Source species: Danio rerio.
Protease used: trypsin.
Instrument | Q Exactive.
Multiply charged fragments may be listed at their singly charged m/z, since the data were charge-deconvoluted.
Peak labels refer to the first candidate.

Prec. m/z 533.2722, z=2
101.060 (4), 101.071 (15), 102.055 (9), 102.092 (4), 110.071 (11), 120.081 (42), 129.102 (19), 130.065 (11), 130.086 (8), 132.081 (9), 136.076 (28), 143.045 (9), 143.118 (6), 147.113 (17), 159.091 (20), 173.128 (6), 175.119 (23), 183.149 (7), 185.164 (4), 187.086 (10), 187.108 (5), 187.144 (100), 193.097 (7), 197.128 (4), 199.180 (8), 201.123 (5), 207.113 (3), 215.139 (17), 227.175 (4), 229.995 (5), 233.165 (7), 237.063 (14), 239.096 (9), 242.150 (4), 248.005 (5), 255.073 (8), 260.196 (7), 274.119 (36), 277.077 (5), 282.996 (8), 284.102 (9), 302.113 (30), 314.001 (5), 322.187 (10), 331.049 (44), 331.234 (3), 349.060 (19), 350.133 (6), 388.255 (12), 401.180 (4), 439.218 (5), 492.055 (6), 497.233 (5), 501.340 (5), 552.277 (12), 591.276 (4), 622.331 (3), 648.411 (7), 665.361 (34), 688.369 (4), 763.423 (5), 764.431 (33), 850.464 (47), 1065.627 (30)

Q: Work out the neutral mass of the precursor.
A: Multiplying (m/z − 1.00728) by 2 gives a neutral mass of 1064.530 Da.

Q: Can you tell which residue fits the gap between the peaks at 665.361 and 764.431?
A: Gap: 99.070 | Match: valine (V) | Residue mass: 99.068

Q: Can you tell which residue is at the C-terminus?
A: Arginine, symbol R.

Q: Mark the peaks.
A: immonium E 102.055 | immonium F 120.081 | immonium W 159.091 | y1 175.119 | a2 274.119 | b2-H2O 284.102 | b2 302.113 | y2 322.187 | b3 401.180 | y4 552.277 | y5 665.361 | y6 764.431

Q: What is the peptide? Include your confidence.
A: {"DWVLTEFR": "99%"}

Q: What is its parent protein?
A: RNA helicase (ddx17, F1QBS1), residues 382 to 389.

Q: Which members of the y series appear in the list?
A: y1, y2, y4, y5 and y6.

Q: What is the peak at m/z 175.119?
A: m/z 175.119 represents y1, namely the last residue (R), charge 1+.

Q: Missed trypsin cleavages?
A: No, none.